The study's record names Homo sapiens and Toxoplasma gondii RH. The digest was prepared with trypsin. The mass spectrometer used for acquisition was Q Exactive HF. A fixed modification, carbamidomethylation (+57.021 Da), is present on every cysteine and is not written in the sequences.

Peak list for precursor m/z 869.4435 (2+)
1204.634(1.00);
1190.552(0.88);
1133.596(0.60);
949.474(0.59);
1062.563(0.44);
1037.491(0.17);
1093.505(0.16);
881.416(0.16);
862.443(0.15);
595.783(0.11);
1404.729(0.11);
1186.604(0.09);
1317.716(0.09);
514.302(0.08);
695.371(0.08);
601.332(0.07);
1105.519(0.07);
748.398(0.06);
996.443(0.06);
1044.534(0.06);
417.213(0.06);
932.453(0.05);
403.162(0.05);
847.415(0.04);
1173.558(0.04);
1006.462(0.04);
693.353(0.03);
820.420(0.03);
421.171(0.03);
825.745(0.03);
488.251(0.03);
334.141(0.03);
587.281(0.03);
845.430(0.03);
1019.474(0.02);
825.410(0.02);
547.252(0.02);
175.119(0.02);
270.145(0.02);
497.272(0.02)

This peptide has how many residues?
It has 16 residues.

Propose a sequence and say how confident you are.
1) AFDSIAALSNFSPLER | 0.99

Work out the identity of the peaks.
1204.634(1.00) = y11;
1190.552(0.88) = ?;
1133.596(0.60) = y10;
949.474(0.59) = y8;
1062.563(0.44) = y9;
1037.491(0.17) = ?;
1093.505(0.16) = ?;
881.416(0.16) = ?;
862.443(0.15) = y7;
595.783(0.11) = ?;
1404.729(0.11) = ?;
1186.604(0.09) = ?;
1317.716(0.09) = y12;
514.302(0.08) = y4;
695.371(0.08) = ?;
601.332(0.07) = y5;
1105.519(0.07) = ?;
748.398(0.06) = y6;
996.443(0.06) = ?;
1044.534(0.06) = ?;
417.213(0.06) = ?;
932.453(0.05) = y8-NH3;
403.162(0.05) = b4-H2O;
847.415(0.04) = ?;
1173.558(0.04) = ?;
1006.462(0.04) = ?;
693.353(0.03) = ?;
820.420(0.03) = ?;
421.171(0.03) = b4;
825.745(0.03) = ?;
488.251(0.03) = ?;
334.141(0.03) = b3;
587.281(0.03) = b6-H2O;
845.430(0.03) = ?;
1019.474(0.02) = ?;
825.410(0.02) = y15-NH3(2+);
547.252(0.02) = ?;
175.119(0.02) = y1;
270.145(0.02) = ?;
497.272(0.02) = y4-NH3
Probably co-isolated: SISFIPPDGEFELMR (2+), giving y7 881.416, y8 996.443, y9 1093.505, y10 1190.552